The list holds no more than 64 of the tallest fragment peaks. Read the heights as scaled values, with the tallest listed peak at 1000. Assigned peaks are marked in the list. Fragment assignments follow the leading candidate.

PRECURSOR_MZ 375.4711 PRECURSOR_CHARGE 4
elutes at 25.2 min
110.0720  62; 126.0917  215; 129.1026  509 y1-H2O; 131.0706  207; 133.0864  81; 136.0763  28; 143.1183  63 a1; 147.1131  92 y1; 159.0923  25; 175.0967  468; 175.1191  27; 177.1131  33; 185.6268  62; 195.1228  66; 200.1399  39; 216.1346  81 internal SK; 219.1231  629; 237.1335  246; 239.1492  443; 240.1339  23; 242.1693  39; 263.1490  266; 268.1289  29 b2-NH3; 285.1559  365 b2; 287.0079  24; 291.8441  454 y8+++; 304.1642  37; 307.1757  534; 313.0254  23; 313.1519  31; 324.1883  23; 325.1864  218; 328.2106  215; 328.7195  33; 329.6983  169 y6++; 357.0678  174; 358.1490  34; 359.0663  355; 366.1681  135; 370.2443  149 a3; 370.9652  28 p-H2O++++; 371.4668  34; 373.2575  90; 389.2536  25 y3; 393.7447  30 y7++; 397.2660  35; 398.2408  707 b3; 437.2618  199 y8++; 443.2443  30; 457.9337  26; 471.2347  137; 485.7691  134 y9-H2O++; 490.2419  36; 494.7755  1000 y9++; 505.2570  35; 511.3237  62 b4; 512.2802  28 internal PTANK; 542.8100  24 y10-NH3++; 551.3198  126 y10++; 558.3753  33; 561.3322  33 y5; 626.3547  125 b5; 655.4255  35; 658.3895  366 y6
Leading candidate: [+42.0106]-KNILDSKPTANKK
ID confidence: 0.90
Alternative assignments: K[+42.0106]NILDSKPTANKK 0.05
Molecular formula: C65H115N19O21
Theoretical neutral mass: 1497.8515 Da
Precursor error: +2.5 ppm
Intensity explained: 48%
Bond coverage: 9 of 12
Protein match: Coronin-1C (CORO1C, Q9ULV4)
Protein positions: 407-419
Species: Homo sapiens

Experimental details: The sample under study is from Homo sapiens. Proteins were proteolysed with trypsin. Note that fragmentation was by HCD.